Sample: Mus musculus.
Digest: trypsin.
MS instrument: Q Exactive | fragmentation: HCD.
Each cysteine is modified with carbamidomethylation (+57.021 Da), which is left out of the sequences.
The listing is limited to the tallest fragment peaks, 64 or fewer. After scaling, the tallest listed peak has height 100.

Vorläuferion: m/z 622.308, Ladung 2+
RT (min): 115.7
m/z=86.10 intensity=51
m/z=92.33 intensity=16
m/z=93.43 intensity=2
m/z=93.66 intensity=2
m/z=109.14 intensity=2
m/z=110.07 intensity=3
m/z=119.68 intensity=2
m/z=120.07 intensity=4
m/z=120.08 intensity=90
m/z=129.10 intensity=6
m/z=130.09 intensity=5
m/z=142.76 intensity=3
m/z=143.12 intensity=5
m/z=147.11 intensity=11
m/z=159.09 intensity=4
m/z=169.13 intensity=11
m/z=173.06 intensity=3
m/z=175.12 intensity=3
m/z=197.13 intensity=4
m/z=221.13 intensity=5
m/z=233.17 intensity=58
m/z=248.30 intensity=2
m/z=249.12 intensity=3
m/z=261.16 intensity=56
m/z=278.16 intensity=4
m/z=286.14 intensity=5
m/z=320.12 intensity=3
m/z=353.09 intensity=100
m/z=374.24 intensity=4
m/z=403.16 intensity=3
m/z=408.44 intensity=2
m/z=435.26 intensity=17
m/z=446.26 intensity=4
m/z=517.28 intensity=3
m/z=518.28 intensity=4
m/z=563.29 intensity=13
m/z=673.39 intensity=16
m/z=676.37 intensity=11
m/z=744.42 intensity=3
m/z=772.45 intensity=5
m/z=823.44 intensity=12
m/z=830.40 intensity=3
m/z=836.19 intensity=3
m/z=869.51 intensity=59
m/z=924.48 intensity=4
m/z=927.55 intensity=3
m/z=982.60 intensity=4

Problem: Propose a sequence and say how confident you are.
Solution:
  GDFTFIGDLMK - 99%

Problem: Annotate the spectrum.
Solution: 147.11: y1, 278.16: y2, 563.29: y5, 676.37: y6, 823.44: y7, 924.48: y8, 173.06: b2, 320.12: b3, 129.10: y1-18, 130.09: y1-17, 403.16: b4-18, 286.14: int(IGD), 86.10: L/I immonium, 120.08: F immonium

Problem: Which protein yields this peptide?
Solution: Non-SMC condensin I complex, subunit G (Ncapg, E9PWG6), residues 387 to 397.

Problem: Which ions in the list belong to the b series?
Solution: b2 and b3.

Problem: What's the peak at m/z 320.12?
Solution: m/z 320.12 is assigned as b3, that is, the first 3 residues (GDF), charge 1+.